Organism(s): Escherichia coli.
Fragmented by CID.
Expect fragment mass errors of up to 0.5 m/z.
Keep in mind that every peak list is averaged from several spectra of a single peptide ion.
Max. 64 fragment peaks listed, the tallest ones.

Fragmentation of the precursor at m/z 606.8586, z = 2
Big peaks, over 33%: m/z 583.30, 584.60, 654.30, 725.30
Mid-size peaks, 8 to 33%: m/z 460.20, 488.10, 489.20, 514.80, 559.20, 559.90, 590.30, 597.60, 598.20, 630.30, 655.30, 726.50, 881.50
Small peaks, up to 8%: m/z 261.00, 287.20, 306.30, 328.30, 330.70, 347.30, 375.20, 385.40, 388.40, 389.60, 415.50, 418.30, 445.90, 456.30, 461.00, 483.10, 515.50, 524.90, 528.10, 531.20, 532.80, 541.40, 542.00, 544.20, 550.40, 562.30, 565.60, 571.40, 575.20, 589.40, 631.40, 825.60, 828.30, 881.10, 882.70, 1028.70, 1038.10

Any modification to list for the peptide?
No, none.

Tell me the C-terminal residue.
The residue is arginine (R).

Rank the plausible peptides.
LAFGVAAPTPIR, probability 0.99

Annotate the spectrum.
y5+ 583.30
y7+ 725.30
y6+ 654.30
b7+ 630.30
b5+ 488.10
precursor-H2O++ 597.60
b6+ 559.20
a5+ 460.20
y6+ 13C 655.30
y10++ 514.80
y9+ 881.50
b5+ 13C 489.20
y3+ 385.40
y10+ 1028.70
b7+ 13C 631.40
b9+ 828.30
y11++ 550.40

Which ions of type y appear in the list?
y3, y5, y6, y7, y9, y10 and y11.

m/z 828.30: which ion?
m/z 828.30 is b9+: the first 9 residues (LAFGVAAPT), charge 1+.